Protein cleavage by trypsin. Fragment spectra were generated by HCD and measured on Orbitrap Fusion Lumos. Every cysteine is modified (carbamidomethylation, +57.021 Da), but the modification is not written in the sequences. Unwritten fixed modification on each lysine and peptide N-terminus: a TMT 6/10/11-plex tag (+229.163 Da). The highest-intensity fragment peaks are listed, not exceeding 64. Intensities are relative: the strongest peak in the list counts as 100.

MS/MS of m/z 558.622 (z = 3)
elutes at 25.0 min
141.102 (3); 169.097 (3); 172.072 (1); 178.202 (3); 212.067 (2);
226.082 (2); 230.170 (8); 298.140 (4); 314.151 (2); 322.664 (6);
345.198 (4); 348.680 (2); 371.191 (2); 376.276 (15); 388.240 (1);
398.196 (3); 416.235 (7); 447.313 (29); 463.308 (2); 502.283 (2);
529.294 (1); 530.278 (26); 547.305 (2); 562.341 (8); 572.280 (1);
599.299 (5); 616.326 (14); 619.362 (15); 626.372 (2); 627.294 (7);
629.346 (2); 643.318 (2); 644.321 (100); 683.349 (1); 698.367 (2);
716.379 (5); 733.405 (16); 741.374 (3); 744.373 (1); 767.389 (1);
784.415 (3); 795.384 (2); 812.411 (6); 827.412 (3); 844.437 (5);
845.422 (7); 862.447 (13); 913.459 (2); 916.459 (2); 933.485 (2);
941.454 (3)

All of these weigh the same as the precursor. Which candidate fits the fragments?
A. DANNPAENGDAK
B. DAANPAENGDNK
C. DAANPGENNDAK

The peptide is DANNPAENGDAK (A). Matched b and y ions per candidate: 14 for A, 4 for B and 6 for C.

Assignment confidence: very strong
Assigned peaks: 644.321 (b4), 447.313 (y2), 530.278 (b3), 733.405 (y5), 376.276 (y1), 619.362 (y4), 616.326 (a4), 862.447 (y6), 230.170 (tag ion), 562.341 (y3), 627.294 (b4-NH3), 845.422 (y6-NH3), 416.235 (b2), 812.411 (b6), 716.379 (y5-NH3), 844.437 (y6-H2O), 345.198 (b1), 298.140 (internal PAE), 784.415 (a6), 941.454 (b7), 169.097 (internal PA), 141.102 (internal PA-CO), 741.374 (b5), 933.485 (y7), 502.283 (a3), 916.459 (y7-NH3), 795.384 (b6-NH3), 913.459 (a7), 388.240 (a2), 172.072 (internal NG)